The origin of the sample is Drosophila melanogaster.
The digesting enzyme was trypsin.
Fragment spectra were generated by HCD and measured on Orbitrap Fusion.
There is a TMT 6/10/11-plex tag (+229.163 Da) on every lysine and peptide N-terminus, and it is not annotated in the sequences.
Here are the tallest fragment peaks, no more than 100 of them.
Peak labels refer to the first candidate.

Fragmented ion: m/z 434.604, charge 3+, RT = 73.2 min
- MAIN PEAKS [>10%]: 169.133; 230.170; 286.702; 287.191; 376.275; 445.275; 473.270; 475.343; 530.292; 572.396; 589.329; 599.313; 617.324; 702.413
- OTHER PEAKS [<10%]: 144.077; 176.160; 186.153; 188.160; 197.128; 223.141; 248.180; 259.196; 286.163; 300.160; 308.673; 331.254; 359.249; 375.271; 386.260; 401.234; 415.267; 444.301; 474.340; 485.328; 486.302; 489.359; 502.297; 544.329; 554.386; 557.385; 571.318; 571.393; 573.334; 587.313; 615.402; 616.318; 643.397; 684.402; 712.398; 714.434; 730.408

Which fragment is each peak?
int. PV-CO = 169.133; int. PV = 197.128; tag ion = 230.170; a1 = 259.196; y3(2+) = 286.702; b1 = 287.191; y1-NH3 = 359.249; y1 = 376.275; y6(2+) = 415.267; a2 = 445.275; b2 = 473.270; y2 = 475.343; a3 = 502.297; b3 = 530.292; y3-H2O = 554.386; y3 = 572.396; a4 = 589.329; b4-H2O = 599.313; b4 = 617.324; a5 = 702.413; b5-H2O = 712.398; b5 = 730.408

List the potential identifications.
GWGSIPVK
Confidence in the match: 99%
Alternatives: none

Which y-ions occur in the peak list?
y1, y2, y3 and y6.

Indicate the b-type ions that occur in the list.
b1, b2, b3, b4 and b5.

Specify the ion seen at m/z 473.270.
What appears at m/z 473.270 is b2, namely the first 2 residues (GW), charge 1+.

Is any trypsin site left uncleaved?
No.